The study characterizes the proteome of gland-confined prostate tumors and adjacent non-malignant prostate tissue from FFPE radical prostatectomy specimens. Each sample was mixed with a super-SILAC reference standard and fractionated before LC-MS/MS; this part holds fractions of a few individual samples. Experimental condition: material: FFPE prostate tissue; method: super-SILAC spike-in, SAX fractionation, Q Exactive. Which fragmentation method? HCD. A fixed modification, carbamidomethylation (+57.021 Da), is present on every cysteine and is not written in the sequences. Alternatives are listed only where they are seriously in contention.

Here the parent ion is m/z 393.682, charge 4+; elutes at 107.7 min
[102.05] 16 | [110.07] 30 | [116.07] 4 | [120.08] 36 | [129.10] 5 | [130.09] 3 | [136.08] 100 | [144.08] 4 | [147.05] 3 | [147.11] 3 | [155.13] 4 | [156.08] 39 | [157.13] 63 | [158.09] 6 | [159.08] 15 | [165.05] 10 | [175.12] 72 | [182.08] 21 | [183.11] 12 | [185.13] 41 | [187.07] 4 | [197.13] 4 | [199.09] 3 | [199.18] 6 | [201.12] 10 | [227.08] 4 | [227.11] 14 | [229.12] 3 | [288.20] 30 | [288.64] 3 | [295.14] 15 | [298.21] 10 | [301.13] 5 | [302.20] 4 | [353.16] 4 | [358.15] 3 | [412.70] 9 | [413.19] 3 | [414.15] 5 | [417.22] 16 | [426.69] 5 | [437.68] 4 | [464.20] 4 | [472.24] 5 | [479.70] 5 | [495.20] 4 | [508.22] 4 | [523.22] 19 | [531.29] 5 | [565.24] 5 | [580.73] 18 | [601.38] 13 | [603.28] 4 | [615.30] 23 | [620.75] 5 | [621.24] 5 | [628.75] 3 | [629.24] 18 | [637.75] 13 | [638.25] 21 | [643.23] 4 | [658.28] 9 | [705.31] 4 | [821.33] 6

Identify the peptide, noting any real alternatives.
- ALLNN[Deamidated]SHYYHMAH | 95%
- ALLN[Deamidated]NSHYYHMAH | 5%
These differ only in where the modification sits.

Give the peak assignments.
110.07 (immonium H), 136.08 (immonium Y), 156.08 (y1), 157.13 (a2), 185.13 (b2), 227.11 (y2), 298.21 (b3), 301.13 (int. HY), 358.15 (y3), 479.70 (y7^2+), 495.20 (y4), 523.22 (y8^2+), 580.73 (y9^2+), 628.75 (y10-18^2+), 629.24 (y10-17^2+), 637.75 (y10^2+), 658.28 (y5), 821.33 (y6)

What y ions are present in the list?
y1, y2, y3, y4, y5, y6, y7, y8, y9 and y10.

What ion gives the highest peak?
The ion observed at m/z 136.08 is immonium Y. It represents the immonium ion of tyrosine.

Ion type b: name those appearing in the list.
b2 and b3.